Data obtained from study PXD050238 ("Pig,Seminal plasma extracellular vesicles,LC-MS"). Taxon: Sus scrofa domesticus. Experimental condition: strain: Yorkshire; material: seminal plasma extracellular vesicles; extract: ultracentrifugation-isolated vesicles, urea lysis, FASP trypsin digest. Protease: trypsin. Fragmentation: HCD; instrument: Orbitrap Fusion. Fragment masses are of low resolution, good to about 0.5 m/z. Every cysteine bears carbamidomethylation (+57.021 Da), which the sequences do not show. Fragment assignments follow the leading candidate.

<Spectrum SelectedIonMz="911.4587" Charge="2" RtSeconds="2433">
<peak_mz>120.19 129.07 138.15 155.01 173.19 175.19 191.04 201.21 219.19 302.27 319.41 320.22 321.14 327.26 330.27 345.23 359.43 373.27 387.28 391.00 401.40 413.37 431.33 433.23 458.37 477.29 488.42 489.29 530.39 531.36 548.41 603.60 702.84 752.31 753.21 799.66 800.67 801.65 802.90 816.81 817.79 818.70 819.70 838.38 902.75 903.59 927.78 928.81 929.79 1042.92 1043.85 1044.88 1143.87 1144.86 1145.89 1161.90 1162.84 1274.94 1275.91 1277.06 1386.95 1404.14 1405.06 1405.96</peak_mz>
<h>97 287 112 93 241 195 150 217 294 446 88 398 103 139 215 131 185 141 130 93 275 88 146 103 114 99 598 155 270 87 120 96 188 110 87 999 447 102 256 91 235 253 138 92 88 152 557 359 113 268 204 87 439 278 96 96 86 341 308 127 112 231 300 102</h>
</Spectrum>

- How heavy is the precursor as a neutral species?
  1820.903 Da, from (m/z − 1.00728) × 2.

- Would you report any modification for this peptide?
  None to report.

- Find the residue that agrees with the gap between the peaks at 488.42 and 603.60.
  A residue mass of 115.03, that of aspartate (D), matches the observed gap of 115.18.

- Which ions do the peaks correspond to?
  175.19: y_1, 201.21: b_2-H2O, 219.19: b_2, 302.27: b_3-H2O, 320.22: b_3, 359.43: y_3, 401.40: b_4-H2O, 488.42: y_4, 489.29: y_4 isotope, 530.39: b_5-H2O, 531.36: b_5-H2O isotope, 548.41: b_5, 603.60: y_5, 702.84: y_12 2+ or y_6, 752.31: y_13 2+, 799.66: y_7, 800.67: y_7 isotope, 802.90: y_14 2+, 838.38: y_15 2+, 902.75: prec-H2O 2+, 927.78: y_8, 928.81: y_8 isotope, 1042.92: y_9, 1043.85: y_9 isotope, 1143.87: y_10, 1144.86: y_10 isotope, 1274.94: y_11, 1275.91: y_11 isotope, 1386.95: y_12-NH3, 1404.14: y_12

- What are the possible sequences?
  FATVEMTDKPVDEALR
Conf.: high

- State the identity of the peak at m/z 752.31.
  You are looking at y_13 2+ at m/z 752.31, which corresponds to the last 13 residues (VEMTDKPVDEALR), charge 2+.

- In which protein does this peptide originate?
  Heme-binding protein 1 (HEBP1, Q5ISC6), residues 41 to 56; number of other genes with the same peptide: 3.